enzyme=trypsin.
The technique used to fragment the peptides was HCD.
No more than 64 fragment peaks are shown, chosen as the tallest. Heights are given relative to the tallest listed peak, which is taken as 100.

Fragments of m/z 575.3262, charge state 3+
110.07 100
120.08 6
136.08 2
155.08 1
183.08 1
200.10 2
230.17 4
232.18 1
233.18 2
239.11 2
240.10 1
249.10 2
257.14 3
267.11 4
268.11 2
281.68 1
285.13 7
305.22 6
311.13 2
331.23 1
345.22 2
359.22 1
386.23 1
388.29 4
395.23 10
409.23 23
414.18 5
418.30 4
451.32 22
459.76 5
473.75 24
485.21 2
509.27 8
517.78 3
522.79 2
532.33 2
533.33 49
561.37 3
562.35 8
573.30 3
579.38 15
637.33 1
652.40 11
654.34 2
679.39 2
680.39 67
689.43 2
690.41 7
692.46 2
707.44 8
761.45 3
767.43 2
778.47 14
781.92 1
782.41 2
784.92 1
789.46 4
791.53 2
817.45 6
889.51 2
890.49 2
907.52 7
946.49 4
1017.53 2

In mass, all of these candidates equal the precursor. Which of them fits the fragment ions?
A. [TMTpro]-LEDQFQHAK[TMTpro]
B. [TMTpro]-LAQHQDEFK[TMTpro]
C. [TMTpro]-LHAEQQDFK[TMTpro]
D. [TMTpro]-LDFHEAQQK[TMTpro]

Option D: [TMTpro]-LDFHEAQQK[TMTpro]. Matching the b and y ions to the spectrum gives 3 for A, 3 for B, 3 for C and 17 for D.

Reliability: 99%
Identified fragments:
y1	451.32
y2	579.38
y3	707.44
y4	778.47
y5	907.52
y6++	522.79
b1	418.30
b2	533.33
b3	680.39
b4	817.45
b4++	409.23
b5	946.49
b5++	473.75
b6	1017.53
b6++	509.27
b7++	573.30
b8++	637.33
y2-H2O	561.37
y2-NH3	562.35
y2-NH3++	281.68
y3-H2O	689.43
y3-NH3	690.41
y4-NH3	761.45
y5-H2O	889.51
y5-NH3	890.49
a3	652.40
a4	789.46
int(AQ)	200.10
int(HE-CO)	239.11
int(HE-H2O)	249.10
int(FH-CO)	257.14
int(HE)	267.11
int(FH)	285.13
int(FHE)	414.18
int(FHEA)	485.21
H immonium	110.07
F immonium	120.08
tag ion	305.22